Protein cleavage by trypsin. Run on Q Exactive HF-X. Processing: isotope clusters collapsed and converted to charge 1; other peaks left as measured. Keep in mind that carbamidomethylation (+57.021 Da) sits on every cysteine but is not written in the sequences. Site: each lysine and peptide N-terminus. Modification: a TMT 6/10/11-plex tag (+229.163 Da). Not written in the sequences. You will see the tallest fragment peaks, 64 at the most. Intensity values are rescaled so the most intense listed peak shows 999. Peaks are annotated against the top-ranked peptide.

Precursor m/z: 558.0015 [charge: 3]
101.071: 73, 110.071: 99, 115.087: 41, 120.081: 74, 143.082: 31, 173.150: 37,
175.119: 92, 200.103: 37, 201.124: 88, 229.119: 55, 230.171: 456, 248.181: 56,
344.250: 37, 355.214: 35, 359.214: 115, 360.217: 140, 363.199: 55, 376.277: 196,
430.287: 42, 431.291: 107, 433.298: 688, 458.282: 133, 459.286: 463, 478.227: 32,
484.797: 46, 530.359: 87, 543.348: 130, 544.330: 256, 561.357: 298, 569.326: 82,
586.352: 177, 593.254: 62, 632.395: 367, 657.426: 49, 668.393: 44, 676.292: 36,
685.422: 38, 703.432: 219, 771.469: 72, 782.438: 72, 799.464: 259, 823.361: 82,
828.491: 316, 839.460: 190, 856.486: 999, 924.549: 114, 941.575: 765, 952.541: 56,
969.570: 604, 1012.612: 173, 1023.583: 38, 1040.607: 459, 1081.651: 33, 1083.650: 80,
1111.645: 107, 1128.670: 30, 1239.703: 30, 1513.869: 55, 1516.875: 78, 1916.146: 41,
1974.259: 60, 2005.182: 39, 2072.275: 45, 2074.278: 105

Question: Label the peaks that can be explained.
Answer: 376.277 = y1 +K, 433.298 = y2 +G, 561.357 = y3 +Q, 632.395 = y4 +A, 703.432 = y5 +A, 586.352 = b3 +RAE, 685.422 = b4 +V, 799.464 = b5 +N, 856.486 = b6 +G, 969.570 = b7 +L, 1040.607 = b8 +A, 1111.645 = b9 +A, 1239.703 = b10 +Q, 543.348 = y3-H2O, 544.330 = y3-NH3, 569.326 = b3-NH3, 668.393 = b4-NH3, 782.438 = b5-NH3, 839.460 = b6-NH3, 952.541 = b7-NH3, 1023.583 = b8-NH3, 657.426 = a4, 771.469 = a5, 828.491 = a6, 941.575 = a7, 1012.612 = a8, 1083.650 = a9, 115.087 = internal AA-CO, 143.082 = internal AA, 200.103 = internal AQ, 201.124 = internal EV-CO, 229.119 = internal EV, 101.071 = Q immonium, 230.171 = tag ion

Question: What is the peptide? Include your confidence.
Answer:
#1 RAEVNGLAAQGK (confidence 99%)

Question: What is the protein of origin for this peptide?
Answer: Fructose-bisphosphate aldolase C (ALDOC, P09972), residues 331 to 342.

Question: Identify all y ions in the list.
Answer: y1, y2, y3, y4 and y5.

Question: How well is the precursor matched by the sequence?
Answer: By calculation the m/z is 558.0017, which means an error of -0.4 ppm.

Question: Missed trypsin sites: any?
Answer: The peptide has 1, after R1.